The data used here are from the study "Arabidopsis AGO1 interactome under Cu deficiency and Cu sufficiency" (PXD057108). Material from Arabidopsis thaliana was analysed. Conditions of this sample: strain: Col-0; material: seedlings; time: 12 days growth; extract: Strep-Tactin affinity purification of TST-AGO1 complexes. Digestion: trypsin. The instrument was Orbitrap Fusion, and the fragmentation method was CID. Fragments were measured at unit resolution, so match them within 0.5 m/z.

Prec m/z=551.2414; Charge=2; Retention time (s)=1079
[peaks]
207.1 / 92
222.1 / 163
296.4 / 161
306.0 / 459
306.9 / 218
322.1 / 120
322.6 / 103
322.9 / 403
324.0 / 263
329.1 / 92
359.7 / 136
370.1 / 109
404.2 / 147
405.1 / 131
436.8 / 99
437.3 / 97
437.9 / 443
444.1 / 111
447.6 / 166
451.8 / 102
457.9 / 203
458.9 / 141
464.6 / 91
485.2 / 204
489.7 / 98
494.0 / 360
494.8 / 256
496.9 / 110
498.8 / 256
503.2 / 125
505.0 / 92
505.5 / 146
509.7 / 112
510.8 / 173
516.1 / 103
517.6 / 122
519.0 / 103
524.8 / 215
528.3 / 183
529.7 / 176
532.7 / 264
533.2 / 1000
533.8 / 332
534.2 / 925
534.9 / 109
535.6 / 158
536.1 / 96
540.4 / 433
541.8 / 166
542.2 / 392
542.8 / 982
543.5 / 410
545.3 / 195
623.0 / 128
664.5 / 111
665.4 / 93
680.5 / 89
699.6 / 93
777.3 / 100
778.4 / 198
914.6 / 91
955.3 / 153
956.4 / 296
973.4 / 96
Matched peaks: y3 +KEK 404.2, y6 +NEM 778.4, b3 +C[Carbamidomethyl]YN 437.9, b7 955.3, b2-H2O 306.0, precursor-H2O++ 542.2
Candidate: C[Carbamidomethyl]YNEMKEK - 0.98
PTMs: carbamidomethylation on C1; Formula: C45H72N12O16S2; Monoisotopic mass: 1100.4631 Da; Precursor mass error: +4.7 ppm; Backbone bonds with an ion: 4 of 7; Neutral mass: 1100.468 Da